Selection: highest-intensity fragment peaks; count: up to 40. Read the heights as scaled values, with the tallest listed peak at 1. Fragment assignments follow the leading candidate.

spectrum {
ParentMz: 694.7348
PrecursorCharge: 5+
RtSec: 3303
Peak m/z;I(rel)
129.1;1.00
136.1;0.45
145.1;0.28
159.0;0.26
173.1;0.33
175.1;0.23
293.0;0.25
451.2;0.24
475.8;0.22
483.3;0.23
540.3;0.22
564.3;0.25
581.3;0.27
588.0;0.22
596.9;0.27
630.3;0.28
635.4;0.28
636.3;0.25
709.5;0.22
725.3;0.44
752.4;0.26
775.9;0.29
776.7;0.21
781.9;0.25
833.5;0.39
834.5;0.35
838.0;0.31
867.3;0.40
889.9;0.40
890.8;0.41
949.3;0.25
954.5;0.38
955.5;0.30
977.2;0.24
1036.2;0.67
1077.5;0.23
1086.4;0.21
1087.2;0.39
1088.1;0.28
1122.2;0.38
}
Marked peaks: y1 at 175.1, y3 at 451.2, y4 at 564.3, y5 at 635.4, y8 at 949.3, y9 at 1077.5, y10^2 at 596.9, y13^2 at 775.9, y14^2 at 833.5, y15^2 at 889.9, y16^2 at 954.5, y17^2 at 1036.2, y18^2 at 1086.4, y19^2 at 1122.2, b2 at 159.0, b5 at 483.3, b6 at 540.3, b8 at 752.4, b9 at 867.3, b16^2 at 781.9, imm Y at 136.1
Shortlist: {"SAKPVGPDDMGATATYELDTEKDKDAQAIFER": "99%"}
Mods: none; Chemical formula: C148H233N39O55S; Precursor error: +0.6 ppm; Matched intensity: 51%; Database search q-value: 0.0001; Neutral mass: 3468.638 Da; Stretches of unproven order: S1-A2, K3-V5, P7-D8, M10-T13, T20-K22, D25-Q27, F30-E31

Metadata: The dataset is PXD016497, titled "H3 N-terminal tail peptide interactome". The biological material was derived from Xenopus laevis. Sample details: material: egg extract; extract: biotinylated H3.3 N-terminal tail peptide pull-down, streptavidin beads. Peptides were generated by digestion with trypsin. Run on Orbitrap Fusion, fragmented with HCD. Expect fragment mass errors of up to 0.5 m/z.